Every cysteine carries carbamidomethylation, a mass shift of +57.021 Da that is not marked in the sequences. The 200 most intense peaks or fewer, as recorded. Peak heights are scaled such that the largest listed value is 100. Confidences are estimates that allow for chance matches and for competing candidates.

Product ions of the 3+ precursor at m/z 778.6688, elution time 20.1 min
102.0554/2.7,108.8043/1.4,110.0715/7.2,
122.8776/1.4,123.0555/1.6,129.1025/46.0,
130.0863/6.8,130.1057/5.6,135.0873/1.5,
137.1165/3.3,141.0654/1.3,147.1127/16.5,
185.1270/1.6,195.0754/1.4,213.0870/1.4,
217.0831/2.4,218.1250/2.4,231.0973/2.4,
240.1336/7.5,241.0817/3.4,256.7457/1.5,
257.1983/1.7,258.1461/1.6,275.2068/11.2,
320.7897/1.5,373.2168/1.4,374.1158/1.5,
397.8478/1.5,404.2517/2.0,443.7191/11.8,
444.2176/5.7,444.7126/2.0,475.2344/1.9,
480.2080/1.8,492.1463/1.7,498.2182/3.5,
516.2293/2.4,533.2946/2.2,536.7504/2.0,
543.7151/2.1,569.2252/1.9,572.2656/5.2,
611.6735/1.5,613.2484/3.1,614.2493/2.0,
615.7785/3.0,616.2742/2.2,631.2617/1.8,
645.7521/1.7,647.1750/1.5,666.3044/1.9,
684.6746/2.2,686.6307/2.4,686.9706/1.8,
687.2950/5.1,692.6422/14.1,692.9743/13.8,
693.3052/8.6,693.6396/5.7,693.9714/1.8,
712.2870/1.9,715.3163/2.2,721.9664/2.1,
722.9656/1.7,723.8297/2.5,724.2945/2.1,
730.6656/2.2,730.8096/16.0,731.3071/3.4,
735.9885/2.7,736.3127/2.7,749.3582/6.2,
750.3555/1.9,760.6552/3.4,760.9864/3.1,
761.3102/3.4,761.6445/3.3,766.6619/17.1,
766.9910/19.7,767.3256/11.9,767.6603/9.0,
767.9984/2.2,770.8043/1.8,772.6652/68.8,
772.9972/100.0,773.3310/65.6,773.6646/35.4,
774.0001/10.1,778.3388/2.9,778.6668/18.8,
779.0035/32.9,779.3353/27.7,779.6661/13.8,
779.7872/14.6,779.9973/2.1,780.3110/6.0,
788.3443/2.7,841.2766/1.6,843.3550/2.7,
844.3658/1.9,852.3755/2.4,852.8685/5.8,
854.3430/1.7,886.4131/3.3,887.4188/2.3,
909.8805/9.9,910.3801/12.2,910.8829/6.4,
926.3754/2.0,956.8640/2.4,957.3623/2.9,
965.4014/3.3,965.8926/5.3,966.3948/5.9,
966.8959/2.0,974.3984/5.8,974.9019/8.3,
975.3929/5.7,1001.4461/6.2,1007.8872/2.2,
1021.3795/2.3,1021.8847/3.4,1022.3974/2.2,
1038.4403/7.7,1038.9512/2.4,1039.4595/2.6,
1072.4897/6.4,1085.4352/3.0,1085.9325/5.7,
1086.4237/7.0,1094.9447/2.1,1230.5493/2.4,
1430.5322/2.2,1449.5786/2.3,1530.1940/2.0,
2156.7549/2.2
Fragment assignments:
a1 102.0554
immonium H 110.0715
y1-18 129.1025
y1-17 130.0863
y1-18 isotope 130.1057
y1 147.1127
SE internal 217.0831
a2 231.0973
b2-18 241.0817
y2-18 257.1983
y4-18^2+ 258.1461
y2 275.2068
EDE internal 374.1158
y3 404.2517
y7^2+ 443.7191
y7^2+ isotope 444.2176
b4-18 498.2182
b4 516.2293
y4 533.2946
y9^2+ 536.7504
b9-18^2+ 543.7151
y10^2+ 572.2656
b5-18 613.2484
b5-18 isotope 614.2493
y11^2+ 615.7785
b5 631.2617
y12^2+ 666.3044
y6 749.3582
y6 isotope 750.3555
p-18^3+ 772.6652
p-18^3+ isotope 772.9972
p-18^3+ 2nd isotope 773.3310
p-18^3+ 3rd isotope 773.6646
p^3+ 778.6668
p^3+ isotope 779.0035
p^3+ 2nd isotope 779.3353
p^3+ 3rd isotope 779.6661
y15-18^2+ 843.3550
y15^2+ 852.3755
y7 886.4131
y7 isotope 887.4188
y16^2+ 909.8805
y16^2+ isotope 910.3801
y16^2+ 2nd isotope 910.8829
b17-18^2+ 956.8640
b17-18^2+ isotope 957.3623
y17-18^2+ 965.4014
b17^2+ 965.8926
b17^2+ isotope 966.3948
b17^2+ 2nd isotope 966.8959
y17^2+ 974.3984
y17^2+ isotope 974.9019
y8 1001.4461
b18-18^2+ 1021.3795
b18-17^2+ 1021.8847
y18^2+ 1038.4403
y18^2+ isotope 1038.9512
y18^2+ 2nd isotope 1039.4595
y9 1072.4897
b19-18^2+ 1085.4352
b19-17^2+ 1085.9325
y11 1230.5493
b13-18 1430.5322
Shortlist: {"EEKEDEENTSAADHSEEEKK": 0.99}
Mods: none
Precursor mass error: +2.9 ppm
Matched intensity: 69%
Protein match: Transcription factor E2-alpha (TCF3, P15923)
Location: 500-519
Taxon: Homo sapiens
Measured neutral mass: 2332.985 Da

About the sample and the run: Source organism: Homo sapiens. Experimental condition: material: formalin-fixed paraffin-embedded tumor tissue; clinical group: diffuse large B-cell lymphoma; mixed: patient tumor and super-SILAC cell line standard; extract: tryptic peptides, strong anion exchange fractionation. For digestion, trypsin was used. Fragmentation used: HCD.